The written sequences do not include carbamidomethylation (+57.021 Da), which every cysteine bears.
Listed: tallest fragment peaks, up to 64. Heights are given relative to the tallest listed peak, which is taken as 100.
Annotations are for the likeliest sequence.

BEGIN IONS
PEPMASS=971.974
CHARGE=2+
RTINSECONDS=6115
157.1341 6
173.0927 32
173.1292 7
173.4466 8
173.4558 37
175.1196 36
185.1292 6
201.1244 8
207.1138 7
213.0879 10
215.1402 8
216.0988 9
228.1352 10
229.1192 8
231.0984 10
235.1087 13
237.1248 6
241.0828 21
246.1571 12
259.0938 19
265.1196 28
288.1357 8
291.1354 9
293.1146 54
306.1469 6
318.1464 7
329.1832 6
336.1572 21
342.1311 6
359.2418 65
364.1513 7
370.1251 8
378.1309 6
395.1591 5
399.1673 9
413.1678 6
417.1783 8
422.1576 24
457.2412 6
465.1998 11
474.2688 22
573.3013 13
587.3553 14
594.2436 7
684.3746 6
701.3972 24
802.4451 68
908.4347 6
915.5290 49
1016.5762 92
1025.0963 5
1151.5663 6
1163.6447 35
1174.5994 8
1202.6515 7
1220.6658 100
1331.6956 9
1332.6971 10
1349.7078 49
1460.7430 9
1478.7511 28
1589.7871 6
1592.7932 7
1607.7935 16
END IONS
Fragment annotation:
175.1196 y1
246.1571 y2
359.2418 y3
474.2688 y4
587.3553 y5
701.3972 y6
802.4451 y7
915.5290 y8
1016.5762 y9
1163.6447 y10
1220.6658 y11
1349.7078 y12
1478.7511 y13
1607.7935 y14
173.0927 b2
336.1572 b3
465.1998 b4
594.2436 b5
457.2412 y4-NH3
684.3746 y6-NH3
1202.6515 y11-H2O
1331.6956 y12-H2O
1460.7430 y13-H2O
1589.7871 y14-H2O
318.1464 b3-H2O
157.1341 LA-CO internal
185.1292 LA internal
201.1244 LD-CO internal
207.1138 AY-CO internal
215.1402 TI internal
216.0988 TN internal
228.1352 NL internal
229.1192 LD internal
231.0984 EE-CO internal
235.1087 AY internal
241.0828 EE-H2O internal
259.0938 EE internal
265.1196 YE-CO internal
288.1357 GFT-H2O internal
293.1146 YE internal
306.1469 GFT internal
329.1832 ITN internal
364.1513 AYE internal
422.1576 YEE internal
1332.6971 y12-H2O+i
Interpretation: TAYEEEGFTITNLDLAR (prob. 0.99)
Modifications: none | Chemical formula: C85H131N21O31 | Cleavages seen: 15 of 16 | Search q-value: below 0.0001 | From protein: peptidylprolyl isomerase (HMPREF0397_0661, D5RBS6) | Taxon: Fusobacterium nucleatum

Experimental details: Sample species: Fusobacterium nucleatum subsp. nucleatum ATCC 23726. Sample conditions: strain: ATCC 23726; material: cells; genome: NZ_CP028109.1. Digested with trypsin. Precursors were fragmented using HCD; instrument: Orbitrap Fusion.